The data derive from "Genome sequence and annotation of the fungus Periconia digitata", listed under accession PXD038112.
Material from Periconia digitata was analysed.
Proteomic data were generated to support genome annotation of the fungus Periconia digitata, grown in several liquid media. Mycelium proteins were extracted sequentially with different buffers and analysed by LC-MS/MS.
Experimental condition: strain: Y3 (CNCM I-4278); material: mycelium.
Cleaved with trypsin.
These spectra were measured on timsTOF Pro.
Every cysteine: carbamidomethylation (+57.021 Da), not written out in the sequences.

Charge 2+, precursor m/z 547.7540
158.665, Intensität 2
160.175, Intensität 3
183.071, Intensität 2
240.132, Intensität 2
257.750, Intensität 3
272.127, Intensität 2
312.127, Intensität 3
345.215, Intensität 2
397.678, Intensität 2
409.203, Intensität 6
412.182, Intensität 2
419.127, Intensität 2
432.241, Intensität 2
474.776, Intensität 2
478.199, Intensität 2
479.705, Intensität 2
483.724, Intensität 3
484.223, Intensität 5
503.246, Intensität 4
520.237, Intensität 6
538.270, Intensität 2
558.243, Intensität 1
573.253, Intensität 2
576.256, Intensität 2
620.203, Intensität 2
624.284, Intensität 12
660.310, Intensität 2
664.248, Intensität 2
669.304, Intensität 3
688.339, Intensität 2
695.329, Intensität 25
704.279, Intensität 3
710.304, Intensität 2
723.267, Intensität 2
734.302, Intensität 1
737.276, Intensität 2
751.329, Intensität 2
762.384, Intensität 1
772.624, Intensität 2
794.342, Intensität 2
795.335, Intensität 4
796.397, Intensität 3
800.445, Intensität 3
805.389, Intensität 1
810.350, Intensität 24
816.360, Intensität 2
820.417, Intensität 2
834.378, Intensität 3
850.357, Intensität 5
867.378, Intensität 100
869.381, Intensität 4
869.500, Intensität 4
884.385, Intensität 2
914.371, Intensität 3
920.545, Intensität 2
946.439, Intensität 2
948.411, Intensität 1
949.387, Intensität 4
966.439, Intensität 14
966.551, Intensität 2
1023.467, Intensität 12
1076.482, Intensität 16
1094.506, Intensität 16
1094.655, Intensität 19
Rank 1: AGVGDASQFDK
Confidence in the match: secure
Calculated monoisotopic mass: 1093.5040 Da
Precursor mass error: -9.6 ppm
Explained intensity: 56%
Source protein: cAMP-dependent protein kinase (PDIGIT_LOCUS10762, A0A9W4UNU0)
Order taken from the database: F9-D10
Peak identities: 409.203 y3; 624.284 y5; 695.329 y6; 810.350 y7; 867.378 y8; 966.439 y9; 483.724 y9++; 1023.467 y10; 558.243 b7; 948.411 b10; 520.237 y4-NH3; 850.357 y8-NH3; 816.360 b9-NH3